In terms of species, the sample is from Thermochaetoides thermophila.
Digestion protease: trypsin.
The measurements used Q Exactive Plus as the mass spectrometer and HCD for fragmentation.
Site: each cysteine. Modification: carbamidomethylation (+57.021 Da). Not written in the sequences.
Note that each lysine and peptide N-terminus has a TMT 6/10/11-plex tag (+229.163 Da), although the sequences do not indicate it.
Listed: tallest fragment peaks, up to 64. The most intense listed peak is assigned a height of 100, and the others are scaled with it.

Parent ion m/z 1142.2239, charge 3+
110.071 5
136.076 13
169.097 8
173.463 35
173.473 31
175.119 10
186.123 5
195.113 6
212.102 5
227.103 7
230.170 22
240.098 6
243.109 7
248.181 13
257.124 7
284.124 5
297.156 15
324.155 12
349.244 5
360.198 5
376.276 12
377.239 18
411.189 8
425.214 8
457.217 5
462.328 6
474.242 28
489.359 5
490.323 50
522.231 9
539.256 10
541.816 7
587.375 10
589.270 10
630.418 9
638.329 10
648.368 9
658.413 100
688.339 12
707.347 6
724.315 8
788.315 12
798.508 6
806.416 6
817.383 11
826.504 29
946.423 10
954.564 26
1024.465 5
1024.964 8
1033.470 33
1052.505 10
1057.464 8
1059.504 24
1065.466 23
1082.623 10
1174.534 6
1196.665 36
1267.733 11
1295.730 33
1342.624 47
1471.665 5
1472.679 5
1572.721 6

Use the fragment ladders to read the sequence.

Precursor neutral mass is 3423.650 Da (m/z 1142.2239, charge state 3+).

The y ions, taken from the C-terminus, build up from water plus a proton (19.018):
y1 175.119: +156.101 = R
y3 360.198: +185.079 = a mass that would fit A + N, or G + Q
y4 474.242: +114.044 = N
y5 589.270: +115.028 = D
y6 688.339: +99.069 = V
y7 817.383: +129.044 = E
y8 946.423: +129.040 = E
y9 1059.504: +113.081 = L/I
y10 1174.534: +115.030 = D
y12 1342.624: +168.090 = a mass that would fit A + P
y13 1471.665: +129.041 = E
y14 1572.721: +101.056 = T
Step from the last y ion to MH+: 1851.94 = residues not identified by this step

The b-ion series, read from the N-terminus, with a start of 1.007 (one proton):
b1 377.239: +376.232 = F with the terminal +229.16
b2 490.323: +113.084 = L/I
b3 587.375: +97.052 = P
b4 658.413: +71.038 = A
b6 826.504: +168.091 = a mass that would fit A + P
b7 954.564: +128.060 = Q
b8 1082.623: +128.059 = Q
b9 1196.665: +114.042 = N
b10 1295.730: +99.065 = V

Joining the ladders at b 1295.730 and y 1572.721: 557.21 = residues not identified by this step

These steps get as far as FLPA<gap 168.091>QQNV<gap 557.21>TE<gap 168.090>DLEEVDN<gap 185.079>R, leaving the gaps open. L = Leu or Ile.

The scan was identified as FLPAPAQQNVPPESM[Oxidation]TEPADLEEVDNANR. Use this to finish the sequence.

The gap of 168.091 is PA, calculated 168.090.
The gap of 557.21 is PPESM[Oxidation], calculated 557.216.
The gap of 168.090 is PA, calculated 168.090.
The gap of 185.079 is AN, calculated 185.080.
Its calculated mass is 3423.646 Da, and the precursor gives 3423.650.

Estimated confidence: very high
Labelled peaks: 169.097: int. PA, 175.119: y(1), 195.113: int. PP, 227.103: int. PE, 230.170: intact tag, 243.109: int. QN, 257.124: int. QQ, 284.124: int. PAD, 297.156: int. PAQ, 324.155: int. PPE, 349.244: a(1), 360.198: y(3), 377.239: b(1), 411.189: int. PPES, 425.214: int. PAQQ, 457.217: y(4)-17, 462.328: a(2), 474.242: y(4), 490.323: b(2), 539.256: int. PAQQN, 587.375: b(3), 589.270: y(5), 630.418: a(4), 638.329: int. PAQQNV, 658.413: b(4), 688.339: y(6), 798.508: a(6), 817.383: y(7), 826.504: b(6), 946.423: y(8), 954.564: b(7), 1033.470: y(19)-64^2+, 1059.504: y(9), 1065.466: y(19)^2+, 1082.623: b(8), 1174.534: y(10), 1196.665: b(9), 1267.733: a(10), 1295.730: b(10), 1342.624: y(12), 1471.665: y(13), 1472.679: y(13) M+1, 1572.721: y(14)